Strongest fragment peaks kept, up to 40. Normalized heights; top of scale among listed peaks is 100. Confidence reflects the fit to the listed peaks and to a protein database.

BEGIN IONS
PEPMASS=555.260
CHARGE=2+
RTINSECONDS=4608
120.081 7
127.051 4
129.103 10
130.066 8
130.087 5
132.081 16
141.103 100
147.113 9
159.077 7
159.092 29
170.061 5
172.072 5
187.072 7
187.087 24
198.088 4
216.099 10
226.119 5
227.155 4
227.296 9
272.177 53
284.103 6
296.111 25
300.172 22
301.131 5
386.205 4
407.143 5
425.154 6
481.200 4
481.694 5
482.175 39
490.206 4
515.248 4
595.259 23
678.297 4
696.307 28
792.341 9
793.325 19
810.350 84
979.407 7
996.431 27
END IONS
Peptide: LWNTLGEC[+45.9877]K (0.99)
Modifications: methylthio (MMTS) blocking on C8; Monoisotopic mass: 1108.5045 Da; Bond coverage: 8 of 8; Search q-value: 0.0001; Stretches of unproven order: none
Ions assigned: 810.350 is y7, 272.177 is a2, 482.175 is y4, 159.092 is immonium W, 696.307 is y6, 996.431 is y8, 296.111 is y2, 595.259 is y5, 300.172 is b2, 793.325 is y7-NH3, 129.103 is y1-H2O, 216.099 is int. NT, 792.341 is y7-H2O, 147.113 is y1, 979.407 is y8-NH3, 159.077 is int. GE-CO, 187.072 is int. GE, 425.154 is y3, 407.143 is y3-H2O, 301.131 is int. WN, 130.087 is y1-NH3, 386.205 is int. NTLG, 490.206 is y8-NH3²⁺, 678.297 is y6-H2O, 198.088 is int. NT-H2O

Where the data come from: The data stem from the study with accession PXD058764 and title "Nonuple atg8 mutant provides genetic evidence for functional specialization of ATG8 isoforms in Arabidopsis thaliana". The sample material stems from Arabidopsis thaliana. Digestion: trypsin. Recorded with HCD fragmentation (instrument: Orbitrap Exploris 480).